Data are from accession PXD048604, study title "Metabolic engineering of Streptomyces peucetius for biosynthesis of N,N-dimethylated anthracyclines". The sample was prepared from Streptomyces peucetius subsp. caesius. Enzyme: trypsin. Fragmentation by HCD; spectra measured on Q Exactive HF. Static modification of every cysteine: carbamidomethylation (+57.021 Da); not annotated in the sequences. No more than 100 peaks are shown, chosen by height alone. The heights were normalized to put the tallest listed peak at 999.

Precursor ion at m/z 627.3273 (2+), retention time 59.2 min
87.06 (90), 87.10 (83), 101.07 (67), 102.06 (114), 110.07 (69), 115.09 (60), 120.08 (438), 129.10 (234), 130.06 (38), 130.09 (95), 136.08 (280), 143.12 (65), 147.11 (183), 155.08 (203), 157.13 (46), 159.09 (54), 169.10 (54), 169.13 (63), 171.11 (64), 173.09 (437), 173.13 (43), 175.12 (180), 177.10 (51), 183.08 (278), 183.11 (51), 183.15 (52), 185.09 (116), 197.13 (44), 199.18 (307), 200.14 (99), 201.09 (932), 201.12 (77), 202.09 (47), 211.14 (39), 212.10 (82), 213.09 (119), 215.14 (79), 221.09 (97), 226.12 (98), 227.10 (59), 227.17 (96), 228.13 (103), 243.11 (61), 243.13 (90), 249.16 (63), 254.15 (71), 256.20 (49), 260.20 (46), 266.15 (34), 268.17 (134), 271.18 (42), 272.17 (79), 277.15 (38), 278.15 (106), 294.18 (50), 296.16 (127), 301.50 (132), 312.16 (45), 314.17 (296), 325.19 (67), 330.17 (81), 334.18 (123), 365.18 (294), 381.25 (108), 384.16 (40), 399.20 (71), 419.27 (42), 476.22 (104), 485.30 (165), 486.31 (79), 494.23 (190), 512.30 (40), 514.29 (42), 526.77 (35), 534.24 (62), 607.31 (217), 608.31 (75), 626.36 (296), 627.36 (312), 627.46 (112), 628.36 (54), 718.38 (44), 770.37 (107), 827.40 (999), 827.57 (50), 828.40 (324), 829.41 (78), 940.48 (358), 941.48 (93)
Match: EALIGYLESMK
Assignment confidence: confident
Mods: none
Formula: C56H92N12O18S
Precursor mass error: +2.2 ppm
Intensity explained: 59%
Order not fixed by the main ion series: E1-A2
Matched peaks: 147.11 is y1, 278.15 is y2, 365.18 is y3, 494.23 is y4, 607.31 is y5, 770.37 is y6, 827.40 is y7, 940.48 is y8, 201.09 is b2, 314.17 is b3, 129.10 is y1-H2O, 130.09 is y1-NH3, 476.22 is y4-H2O, 183.08 is b2-H2O, 296.16 is b3-H2O, 102.06 is a1, 173.09 is a2, 143.12 is IG-CO internal, 171.11 is IG internal, 199.18 is LI-CO internal, 215.14 is LE-CO internal, 221.09 is GY internal, 227.17 is LI internal, 243.13 is LE internal, 249.16 is YL-CO internal, 277.15 is YL internal, 312.16 is LES-H2O internal, 330.17 is LES internal, 334.18 is IGY internal, 136.08 is imm Y, 202.09 is b2 13C, 608.31 is y5 13C, 828.40 is y7 13C, 941.48 is y8 13C